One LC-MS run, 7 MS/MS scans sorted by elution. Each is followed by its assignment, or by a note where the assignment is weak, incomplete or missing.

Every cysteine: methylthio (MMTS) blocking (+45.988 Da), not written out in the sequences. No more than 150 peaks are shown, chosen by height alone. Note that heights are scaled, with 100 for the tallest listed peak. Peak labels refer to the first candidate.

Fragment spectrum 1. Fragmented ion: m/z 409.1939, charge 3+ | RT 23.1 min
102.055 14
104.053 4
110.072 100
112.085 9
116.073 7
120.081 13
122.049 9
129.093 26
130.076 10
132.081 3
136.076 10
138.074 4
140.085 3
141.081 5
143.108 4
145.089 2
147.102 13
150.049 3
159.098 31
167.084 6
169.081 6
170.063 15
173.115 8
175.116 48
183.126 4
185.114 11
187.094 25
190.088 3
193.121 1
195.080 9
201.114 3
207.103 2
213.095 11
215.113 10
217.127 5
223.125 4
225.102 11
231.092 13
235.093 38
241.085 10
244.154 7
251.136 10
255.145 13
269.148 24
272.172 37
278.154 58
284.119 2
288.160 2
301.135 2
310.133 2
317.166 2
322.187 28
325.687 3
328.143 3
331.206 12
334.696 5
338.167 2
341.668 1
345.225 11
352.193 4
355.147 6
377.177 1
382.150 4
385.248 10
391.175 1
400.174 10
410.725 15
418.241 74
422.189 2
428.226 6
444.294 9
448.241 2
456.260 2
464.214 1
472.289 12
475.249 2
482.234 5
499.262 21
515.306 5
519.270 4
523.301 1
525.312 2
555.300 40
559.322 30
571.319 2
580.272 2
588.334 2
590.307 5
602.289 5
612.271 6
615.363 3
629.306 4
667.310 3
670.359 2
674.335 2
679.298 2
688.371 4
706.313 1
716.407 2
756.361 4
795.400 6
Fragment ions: none made
Hits: not identified
Neutral mass: 1224.560 Da

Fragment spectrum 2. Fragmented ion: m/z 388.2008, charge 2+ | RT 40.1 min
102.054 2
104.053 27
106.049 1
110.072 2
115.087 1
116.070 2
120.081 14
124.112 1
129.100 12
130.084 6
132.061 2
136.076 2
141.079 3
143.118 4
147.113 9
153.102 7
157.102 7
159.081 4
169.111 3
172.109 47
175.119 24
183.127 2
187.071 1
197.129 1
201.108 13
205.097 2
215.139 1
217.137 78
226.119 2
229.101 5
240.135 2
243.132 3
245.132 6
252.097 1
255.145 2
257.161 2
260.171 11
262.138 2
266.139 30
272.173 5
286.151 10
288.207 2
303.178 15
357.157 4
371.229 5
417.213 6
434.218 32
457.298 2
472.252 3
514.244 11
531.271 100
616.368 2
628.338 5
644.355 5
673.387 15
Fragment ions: 175.119 y1, 272.173 y2, 531.271 y5, 266.139 y5^2, 644.355 y6, 245.132 b2, 255.145 y2-NH3, 514.244 y5-NH3, 217.137 a2, 357.157 internal GMAP, 104.053 M immonium
Hits:
- MLGMAPR (0.45)
Neutral mass: 774.387 Da

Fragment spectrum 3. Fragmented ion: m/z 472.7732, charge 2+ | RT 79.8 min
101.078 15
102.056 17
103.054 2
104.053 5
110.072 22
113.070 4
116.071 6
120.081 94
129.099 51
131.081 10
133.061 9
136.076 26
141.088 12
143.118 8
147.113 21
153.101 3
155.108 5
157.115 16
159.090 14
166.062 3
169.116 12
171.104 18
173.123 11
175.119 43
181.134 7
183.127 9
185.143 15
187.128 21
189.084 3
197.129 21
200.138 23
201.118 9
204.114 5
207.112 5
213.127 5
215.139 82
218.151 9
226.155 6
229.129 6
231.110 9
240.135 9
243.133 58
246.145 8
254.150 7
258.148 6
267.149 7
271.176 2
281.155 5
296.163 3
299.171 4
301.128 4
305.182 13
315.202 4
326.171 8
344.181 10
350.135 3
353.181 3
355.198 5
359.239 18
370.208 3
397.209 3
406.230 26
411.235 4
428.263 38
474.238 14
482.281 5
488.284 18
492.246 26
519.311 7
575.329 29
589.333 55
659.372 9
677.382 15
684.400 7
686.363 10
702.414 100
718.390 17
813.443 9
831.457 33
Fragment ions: 175.119 y1, 359.239 y3, 488.284 y4, 589.333 y5, 702.414 y6, 831.457 y7, 243.133 b2, 229.129 y2-NH3, 684.400 y6-H2O, 813.443 y7-H2O, 215.139 a2, 326.171 internal ELT-H2O, 344.181 internal ELT, 102.056 E immonium
Hits:
- LELTELAR (0.98)
Theoretical neutral mass: 943.5338 Da | Explained intensity: 37% | Neutral mass: 943.532 Da

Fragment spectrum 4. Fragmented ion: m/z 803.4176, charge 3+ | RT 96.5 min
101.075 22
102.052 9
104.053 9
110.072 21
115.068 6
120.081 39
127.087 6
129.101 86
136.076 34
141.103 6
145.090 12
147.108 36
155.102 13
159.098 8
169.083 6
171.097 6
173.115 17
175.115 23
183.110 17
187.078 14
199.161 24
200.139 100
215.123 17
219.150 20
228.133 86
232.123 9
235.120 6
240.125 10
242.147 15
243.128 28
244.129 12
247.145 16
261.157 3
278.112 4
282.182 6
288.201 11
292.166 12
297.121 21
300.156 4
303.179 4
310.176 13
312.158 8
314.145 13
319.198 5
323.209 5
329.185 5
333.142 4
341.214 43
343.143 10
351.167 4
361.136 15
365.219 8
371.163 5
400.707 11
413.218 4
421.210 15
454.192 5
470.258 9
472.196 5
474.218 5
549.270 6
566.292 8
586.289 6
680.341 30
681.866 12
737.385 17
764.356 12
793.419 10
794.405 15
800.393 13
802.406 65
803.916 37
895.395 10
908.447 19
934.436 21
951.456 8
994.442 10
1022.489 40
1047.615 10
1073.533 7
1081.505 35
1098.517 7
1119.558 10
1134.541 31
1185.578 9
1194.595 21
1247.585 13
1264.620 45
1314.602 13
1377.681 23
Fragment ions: none made
Hits: no confident match
Neutral mass: 2407.231 Da

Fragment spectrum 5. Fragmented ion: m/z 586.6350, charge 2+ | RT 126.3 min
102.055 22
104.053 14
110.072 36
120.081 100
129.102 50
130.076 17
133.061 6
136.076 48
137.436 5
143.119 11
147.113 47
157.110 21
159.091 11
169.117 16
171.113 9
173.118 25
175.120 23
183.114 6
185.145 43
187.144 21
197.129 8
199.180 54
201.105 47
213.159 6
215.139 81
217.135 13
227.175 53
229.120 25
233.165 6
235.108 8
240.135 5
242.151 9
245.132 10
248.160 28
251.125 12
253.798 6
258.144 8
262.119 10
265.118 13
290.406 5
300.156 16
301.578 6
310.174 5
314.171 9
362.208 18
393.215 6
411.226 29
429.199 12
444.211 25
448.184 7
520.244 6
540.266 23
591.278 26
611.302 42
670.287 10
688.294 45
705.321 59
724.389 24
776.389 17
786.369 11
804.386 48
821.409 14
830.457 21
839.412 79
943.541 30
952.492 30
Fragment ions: none made
Hits: no confident match
Neutral mass: 1171.255 Da
A peptide near this m/z would explain some peaks: KEDAFNVLDLAEYTK [z=3] - 147.113 y1, 248.160 y2, 258.144 b2, 411.226 y3, 444.211 b4, 540.266 y4, 591.278 b5, 611.302 y5, 705.321 b6, 724.389 y6, 804.386 b7, 839.412 y7, 952.492 y8

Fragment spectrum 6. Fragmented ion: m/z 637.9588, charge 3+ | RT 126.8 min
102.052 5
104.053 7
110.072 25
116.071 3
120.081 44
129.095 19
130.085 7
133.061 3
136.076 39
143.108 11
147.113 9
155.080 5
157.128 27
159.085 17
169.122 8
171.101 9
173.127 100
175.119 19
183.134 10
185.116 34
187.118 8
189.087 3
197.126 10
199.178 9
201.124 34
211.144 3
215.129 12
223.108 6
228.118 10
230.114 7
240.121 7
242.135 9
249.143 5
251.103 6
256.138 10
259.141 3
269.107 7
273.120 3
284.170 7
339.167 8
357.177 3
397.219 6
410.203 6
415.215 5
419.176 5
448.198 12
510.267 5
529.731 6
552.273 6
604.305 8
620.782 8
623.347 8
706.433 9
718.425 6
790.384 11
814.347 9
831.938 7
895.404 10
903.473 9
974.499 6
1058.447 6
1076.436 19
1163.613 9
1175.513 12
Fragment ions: 147.113 y1, 284.170 y2, 415.215 y3, 552.273 y4, 814.347 y6, 1076.436 y8, 1175.513 y9, 201.124 b2, 130.085 y1-NH3, 1058.447 y8-H2O, 529.731 y8-H2O^2, 173.127 a2, 223.108 internal SY-CO, 251.103 internal SY, 269.107 internal HM, 273.120 internal GGAS, 104.053 M immonium, 110.072 H immonium, 120.081 F immonium, 136.076 Y immonium
Hits:
- SLTGGASYVDFLCHMHK (0.90)
Theoretical neutral mass: 1910.8477 Da | Explained intensity: 47% | Protein match: SEC24 homolog C, COPII coat complex component (SEC24C, A0A3Q2UGR5) | Residues: 1119-1135 | Neutral mass: 1910.855 Da

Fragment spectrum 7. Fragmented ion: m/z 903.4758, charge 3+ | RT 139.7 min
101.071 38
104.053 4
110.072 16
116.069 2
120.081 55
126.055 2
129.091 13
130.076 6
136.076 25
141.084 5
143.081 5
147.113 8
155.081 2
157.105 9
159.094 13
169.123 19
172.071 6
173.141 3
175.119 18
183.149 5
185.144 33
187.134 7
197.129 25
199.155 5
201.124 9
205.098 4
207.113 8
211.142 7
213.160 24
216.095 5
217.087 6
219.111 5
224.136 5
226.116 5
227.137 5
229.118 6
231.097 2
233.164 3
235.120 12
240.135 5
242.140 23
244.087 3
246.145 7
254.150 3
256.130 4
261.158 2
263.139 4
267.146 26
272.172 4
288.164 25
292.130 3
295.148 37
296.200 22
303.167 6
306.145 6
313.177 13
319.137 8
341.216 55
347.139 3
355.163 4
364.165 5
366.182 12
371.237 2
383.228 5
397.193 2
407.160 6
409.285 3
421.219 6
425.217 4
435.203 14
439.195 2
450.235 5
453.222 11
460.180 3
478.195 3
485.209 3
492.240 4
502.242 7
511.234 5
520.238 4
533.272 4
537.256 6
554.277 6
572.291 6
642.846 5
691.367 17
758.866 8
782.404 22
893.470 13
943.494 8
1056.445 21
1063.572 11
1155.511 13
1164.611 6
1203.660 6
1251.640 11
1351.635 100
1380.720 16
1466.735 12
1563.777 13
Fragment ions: none made
Hits: no peptide assigned
Neutral mass: 2707.406 Da

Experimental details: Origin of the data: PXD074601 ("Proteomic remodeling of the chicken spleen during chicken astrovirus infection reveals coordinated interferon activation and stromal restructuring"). The specimen is from Gallus gallus. Sample conditions: strain: specific-pathogen-free White Leghorn; material: spleen; time: 4 days post-infection. Digestion: trypsin. These spectra were measured on Q Exactive.